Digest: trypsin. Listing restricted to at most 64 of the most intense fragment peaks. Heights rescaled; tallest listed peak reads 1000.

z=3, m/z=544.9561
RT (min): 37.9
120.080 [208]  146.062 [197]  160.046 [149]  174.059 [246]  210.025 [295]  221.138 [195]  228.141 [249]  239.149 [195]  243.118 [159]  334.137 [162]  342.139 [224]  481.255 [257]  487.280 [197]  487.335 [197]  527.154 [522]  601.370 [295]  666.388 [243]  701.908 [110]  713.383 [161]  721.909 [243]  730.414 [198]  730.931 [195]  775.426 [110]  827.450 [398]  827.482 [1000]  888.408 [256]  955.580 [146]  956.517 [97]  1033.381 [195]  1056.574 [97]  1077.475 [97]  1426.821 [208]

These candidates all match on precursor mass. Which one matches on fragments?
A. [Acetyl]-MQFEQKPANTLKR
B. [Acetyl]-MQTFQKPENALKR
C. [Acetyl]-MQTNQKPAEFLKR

Choice B, [Acetyl]-MQTFQKPENALKR.

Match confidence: 0.99
Explained peaks: 120.08 [imm. F], 146.06 [a1], 174.06 [b1], 487.34 [y4], 601.37 [y5], 666.39 [y11^2], 713.38 [y6-NH3], 721.91 [y12-NH3^2], 730.41 [y6], 827.48 [y7], 955.58 [y8]